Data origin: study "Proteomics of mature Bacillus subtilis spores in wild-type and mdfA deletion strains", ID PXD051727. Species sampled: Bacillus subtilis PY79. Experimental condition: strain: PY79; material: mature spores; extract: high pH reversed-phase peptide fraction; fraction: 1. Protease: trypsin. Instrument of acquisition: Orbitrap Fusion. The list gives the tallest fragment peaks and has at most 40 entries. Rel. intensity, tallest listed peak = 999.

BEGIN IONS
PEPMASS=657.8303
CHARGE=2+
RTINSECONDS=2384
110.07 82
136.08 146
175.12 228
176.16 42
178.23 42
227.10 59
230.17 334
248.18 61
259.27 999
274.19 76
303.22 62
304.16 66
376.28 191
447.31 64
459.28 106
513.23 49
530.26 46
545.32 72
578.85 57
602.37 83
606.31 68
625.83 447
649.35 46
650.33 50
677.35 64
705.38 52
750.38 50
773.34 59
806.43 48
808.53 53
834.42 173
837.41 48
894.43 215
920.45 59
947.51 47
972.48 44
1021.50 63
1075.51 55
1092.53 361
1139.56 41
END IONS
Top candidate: [TMT6plex]-TM[Oxidation]SFGELER [strong]
Formula: C53[13C]4H92N13[15N]O19S
Precursor error: -2.1 ppm
Bond coverage: 4 of 8
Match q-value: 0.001
Source protein: Catabolic NAD-specific glutamate dehydrogenase RocG (rocG, P39633)
Matched peaks:
175.12: y1
230.17: whole tag
303.22: a1
304.16: y2
625.83: precursor-CH4SO²⁺
705.38: b5-CH4SO
750.38: y6
834.42: b6-CH4SO
837.41: y7
920.45: y8-CH4SO
947.51: b7-CH4SO